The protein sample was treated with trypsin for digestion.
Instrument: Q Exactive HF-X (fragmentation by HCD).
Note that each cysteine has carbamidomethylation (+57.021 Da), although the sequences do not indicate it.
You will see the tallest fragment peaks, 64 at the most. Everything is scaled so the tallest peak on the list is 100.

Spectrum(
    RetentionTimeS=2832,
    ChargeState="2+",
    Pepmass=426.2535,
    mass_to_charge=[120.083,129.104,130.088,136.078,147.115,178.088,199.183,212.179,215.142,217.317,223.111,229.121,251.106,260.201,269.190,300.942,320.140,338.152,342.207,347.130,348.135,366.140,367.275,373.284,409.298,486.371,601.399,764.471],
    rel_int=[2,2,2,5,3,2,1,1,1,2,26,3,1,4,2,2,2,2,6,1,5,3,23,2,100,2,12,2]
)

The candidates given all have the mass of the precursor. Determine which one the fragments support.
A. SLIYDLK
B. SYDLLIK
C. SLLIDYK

Answer: B

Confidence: 99%
Fragment ions: y1-H2O = 129.10; y1-NH3 = 130.09; Imm-Y = 136.08; y1 = 147.12; a2 = 223.11; b2 = 251.11; y2 = 260.20; internal DLL = 342.21; y3 = 373.28; y4 = 486.37; y5 = 601.40; y6 = 764.47